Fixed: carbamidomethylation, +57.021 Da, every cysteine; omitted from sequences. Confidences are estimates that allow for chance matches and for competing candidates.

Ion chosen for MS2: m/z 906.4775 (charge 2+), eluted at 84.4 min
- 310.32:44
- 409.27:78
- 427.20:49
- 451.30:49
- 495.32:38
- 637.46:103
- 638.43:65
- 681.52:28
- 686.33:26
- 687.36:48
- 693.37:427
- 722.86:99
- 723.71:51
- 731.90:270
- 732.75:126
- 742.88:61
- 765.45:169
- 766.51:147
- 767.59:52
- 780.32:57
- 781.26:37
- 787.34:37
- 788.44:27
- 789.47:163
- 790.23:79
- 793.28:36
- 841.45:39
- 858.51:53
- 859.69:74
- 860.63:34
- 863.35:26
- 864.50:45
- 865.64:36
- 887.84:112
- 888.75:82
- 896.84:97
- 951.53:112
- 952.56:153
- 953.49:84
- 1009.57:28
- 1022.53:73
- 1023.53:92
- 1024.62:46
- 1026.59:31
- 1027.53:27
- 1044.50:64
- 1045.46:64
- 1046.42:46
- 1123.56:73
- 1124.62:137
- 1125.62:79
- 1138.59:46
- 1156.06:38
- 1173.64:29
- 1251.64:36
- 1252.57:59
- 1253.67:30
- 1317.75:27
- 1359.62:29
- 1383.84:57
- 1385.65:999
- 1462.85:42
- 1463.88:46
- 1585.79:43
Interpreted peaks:
y10: 1044.50
y13 +PPF: 1385.65
y13 2+: 693.37
y14 2+ +V: 742.88
y15 +T: 1585.79
b4: 427.20
b9: 952.56
y10-H2O: 1026.59
y11-H2O: 1173.64
b3-H2O: 310.32
b4-H2O: 409.27
b9 isotope: 953.49
Possible identities:
  IITVPPFLAYGEEGDGK[+6.0201] [strong, 85%]
  none of these [very weak, 15%]
Modified residues: a heavy SILAC label on K17 | Calculated monoisotopic mass: 1810.9448 Da | Error: -2.4 ppm | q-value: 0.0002 | Taxon: Mus musculus | Observed mass: 1810.940 Da | Order not shown by the fragments: P5-F7, L8-A9, Y10-K17

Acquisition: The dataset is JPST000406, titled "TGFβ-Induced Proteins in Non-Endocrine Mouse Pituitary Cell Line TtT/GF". The sample comes from Mus musculus. Experimental condition: strain: TtT/GF; material: cultured cells; silac mix: vehicle (light) and TGFβ (heavy); fraction: fraction 3. Digested with trypsin. These spectra were measured on LTQ Orbitrap. Fragment tolerance: 0.5 m/z.